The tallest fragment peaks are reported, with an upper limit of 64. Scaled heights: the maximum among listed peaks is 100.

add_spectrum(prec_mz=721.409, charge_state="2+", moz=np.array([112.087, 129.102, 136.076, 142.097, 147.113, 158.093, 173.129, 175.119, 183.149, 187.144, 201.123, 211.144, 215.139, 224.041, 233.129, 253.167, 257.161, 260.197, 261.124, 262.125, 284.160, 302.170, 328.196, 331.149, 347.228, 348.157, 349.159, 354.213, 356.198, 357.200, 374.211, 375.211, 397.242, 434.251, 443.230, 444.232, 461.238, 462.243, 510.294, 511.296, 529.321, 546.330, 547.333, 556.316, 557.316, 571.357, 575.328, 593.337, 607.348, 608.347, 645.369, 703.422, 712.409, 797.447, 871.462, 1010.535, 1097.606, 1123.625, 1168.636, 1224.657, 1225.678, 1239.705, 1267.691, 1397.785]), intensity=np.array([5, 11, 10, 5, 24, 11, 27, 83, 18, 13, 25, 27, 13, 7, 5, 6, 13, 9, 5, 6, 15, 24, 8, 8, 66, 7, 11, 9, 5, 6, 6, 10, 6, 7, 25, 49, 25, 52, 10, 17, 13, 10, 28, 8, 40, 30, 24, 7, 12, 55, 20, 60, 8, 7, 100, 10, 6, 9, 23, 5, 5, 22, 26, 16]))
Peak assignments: imm R-NH3 = 112.09, y1-NH3 = 158.09, a2 = 173.13, y1 = 175.12, b2 = 201.12, y2-NH3 = 257.16, b3-H2O = 284.16, b3 = 302.17, y3-NH3 = 328.20, b4-H2O = 397.24, b5 = 571.36, y7 = 645.37, precursor-H2O++ = 712.41, b7 = 797.45, y9 = 871.46, y10-NH3 = 1010.54, b11 = 1097.61, y11-NH3 = 1123.63, b12 = 1168.64, y12-NH3 = 1224.66, a13 = 1239.71, b13 = 1267.69
Call: SLTLRPEGTAAAVR
Certainty: firm
Not ruled out: none
Formula: C61H108N20O20
Backbone bonds with an ion: 7 of 13
From protein: Histidine--tRNA ligase (hisS, O32039)
Protein positions: 75-88
Protein's organism: Bacillus subtilis

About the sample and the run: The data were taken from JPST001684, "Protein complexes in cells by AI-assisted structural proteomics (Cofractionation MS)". Sampled organism(s): Bacillus subtilis subsp. subtilis str. 168. The sample: strain: 168. The proteins had been digested by trypsin. Spectra from Q Exactive.